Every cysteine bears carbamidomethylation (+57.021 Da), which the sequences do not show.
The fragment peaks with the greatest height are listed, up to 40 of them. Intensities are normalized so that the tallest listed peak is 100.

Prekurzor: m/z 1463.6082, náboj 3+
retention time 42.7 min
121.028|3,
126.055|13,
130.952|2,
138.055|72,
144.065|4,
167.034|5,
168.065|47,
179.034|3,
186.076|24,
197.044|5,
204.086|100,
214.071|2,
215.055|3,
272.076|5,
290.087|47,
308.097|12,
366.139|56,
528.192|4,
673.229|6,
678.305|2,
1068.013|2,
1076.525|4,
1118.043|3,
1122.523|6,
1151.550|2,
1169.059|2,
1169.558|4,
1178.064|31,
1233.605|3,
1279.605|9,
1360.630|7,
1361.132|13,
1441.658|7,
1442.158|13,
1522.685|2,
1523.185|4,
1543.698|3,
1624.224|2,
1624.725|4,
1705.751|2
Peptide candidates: unidentified

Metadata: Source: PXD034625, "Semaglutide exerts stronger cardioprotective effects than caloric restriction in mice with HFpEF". Derived from Mus musculus. Proteins from plasma digested with trypsin, peptides fractionated offline (Dionex Ultimate 3000), separated by Easy-nLC 1200 and measured on Orbitrap Exploris 480 or Q Exactive HF; DDA library runs, DIA for samples. Experimental condition: material: blood plasma. Peptides were generated by digestion with trypsin. For these spectra the fragmentation method was HCD.